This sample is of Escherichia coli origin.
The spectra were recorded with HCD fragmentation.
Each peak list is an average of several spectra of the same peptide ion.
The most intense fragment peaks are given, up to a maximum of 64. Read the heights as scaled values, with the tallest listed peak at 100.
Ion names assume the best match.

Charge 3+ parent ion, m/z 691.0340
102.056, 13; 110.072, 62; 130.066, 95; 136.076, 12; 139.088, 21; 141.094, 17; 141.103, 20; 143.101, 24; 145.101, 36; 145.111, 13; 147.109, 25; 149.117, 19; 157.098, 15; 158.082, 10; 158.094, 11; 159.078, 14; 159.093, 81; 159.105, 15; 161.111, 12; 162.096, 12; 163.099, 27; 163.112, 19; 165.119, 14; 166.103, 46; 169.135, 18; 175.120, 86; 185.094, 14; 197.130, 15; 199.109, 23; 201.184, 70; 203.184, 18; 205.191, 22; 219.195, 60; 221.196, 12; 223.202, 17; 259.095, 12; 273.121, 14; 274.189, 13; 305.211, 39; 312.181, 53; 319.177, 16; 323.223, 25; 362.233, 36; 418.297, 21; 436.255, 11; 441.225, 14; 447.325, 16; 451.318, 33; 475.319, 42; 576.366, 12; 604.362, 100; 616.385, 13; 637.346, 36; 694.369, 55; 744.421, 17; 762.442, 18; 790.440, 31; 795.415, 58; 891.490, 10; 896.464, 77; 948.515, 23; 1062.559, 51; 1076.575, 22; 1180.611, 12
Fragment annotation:
y1 +R	175.120
y2 +H	312.181
y3 +E	441.225
y5 +PV	637.346
y5(2+)	319.177
y6 +G	694.369
y7 +T	795.415
y8 +T	896.464
y11 +GNI	1180.611
b1 +(itraq8)-G	362.233
b2 +L	475.319
b3 +E	604.362
b4 +W	790.440
b5 +T	891.490
b6 +G	948.515
b7 +N	1062.559
y1-17	158.094
a2	447.325
a3	576.366
a4	762.442
internal-TG	159.078
internal-PV-28	169.135
internal-PV	197.130
internal-TGN	273.121
imm. E	102.056
imm. H	110.072
imm. W	159.093
cleaved tag	305.211
Interpretation: (itraq8)-GLEWTGNITTGPVEHR (secure, 99%)
Mods: an iTRAQ 8-plex tag on the N-terminus; Theoretical neutral mass: 2070.0801 Da